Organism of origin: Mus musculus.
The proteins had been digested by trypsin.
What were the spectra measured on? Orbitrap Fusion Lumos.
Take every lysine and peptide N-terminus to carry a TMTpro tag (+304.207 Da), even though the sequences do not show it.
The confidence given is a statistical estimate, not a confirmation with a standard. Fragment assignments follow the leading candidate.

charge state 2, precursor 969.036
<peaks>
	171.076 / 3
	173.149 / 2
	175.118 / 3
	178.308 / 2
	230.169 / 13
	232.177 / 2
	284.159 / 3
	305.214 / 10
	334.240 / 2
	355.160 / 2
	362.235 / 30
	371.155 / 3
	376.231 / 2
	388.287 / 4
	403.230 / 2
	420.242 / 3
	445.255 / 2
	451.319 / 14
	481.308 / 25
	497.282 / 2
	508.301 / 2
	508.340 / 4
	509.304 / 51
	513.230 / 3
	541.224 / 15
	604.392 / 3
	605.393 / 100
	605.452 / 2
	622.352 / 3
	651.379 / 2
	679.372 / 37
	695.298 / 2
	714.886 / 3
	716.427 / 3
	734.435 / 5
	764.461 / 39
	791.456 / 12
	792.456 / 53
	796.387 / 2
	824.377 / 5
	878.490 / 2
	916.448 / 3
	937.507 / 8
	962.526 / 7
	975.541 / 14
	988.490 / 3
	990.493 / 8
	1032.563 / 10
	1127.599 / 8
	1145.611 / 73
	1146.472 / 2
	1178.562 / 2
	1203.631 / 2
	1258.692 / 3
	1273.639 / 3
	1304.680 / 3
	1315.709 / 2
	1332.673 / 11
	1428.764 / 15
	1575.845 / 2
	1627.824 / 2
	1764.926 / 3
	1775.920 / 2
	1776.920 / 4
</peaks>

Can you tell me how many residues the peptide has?
14 amino acid residues.

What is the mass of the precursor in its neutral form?
The neutral mass is 1936.057 Da, from (m/z − 1.00728) × 2.

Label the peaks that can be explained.
171.076: int(P(ox)G) | 284.159: int(P(ox)GL) | 305.214: intact tag | 334.240: a1 | 355.160: int(P(ox)GPS) | 362.235: b1 | 371.155: int(PSGE) | 451.319: y1 | 481.308: a2 | 508.340: y2 | 509.304: b2 | 541.224: int(P(ox)GPSGE) | 605.393: y3 | 622.352: b3 | 651.379: a4 | 679.372: b4 | 714.886: y12^2 | 716.427: y4-H2O | 734.435: y4 | 764.461: a5 | 791.456: y5 | 792.456: b5 | 878.490: y6 | 962.526: b7 | 975.541: y7 | 1032.563: y8 | 1127.599: y9-H2O | 1145.611: y9 | 1203.631: b10 | 1258.692: y10 | 1304.680: a11 | 1315.709: y11 | 1332.673: b11 | 1428.764: y12

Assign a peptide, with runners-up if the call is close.
GFP(ox)GLP(ox)GPSGEPGK - probable, 90%

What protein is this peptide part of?
Collagen alpha-1(II) chain (Col2a1, P28481), residues 993 to 1006 (shared; other genes: 1).

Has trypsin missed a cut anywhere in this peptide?
No, none.

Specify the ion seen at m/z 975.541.
The signal at m/z 975.541 corresponds to y7, namely the last 7 residues (PSGEPGK), charge 1+.

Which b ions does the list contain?
b1, b2, b3, b4, b5, b7, b10 and b11.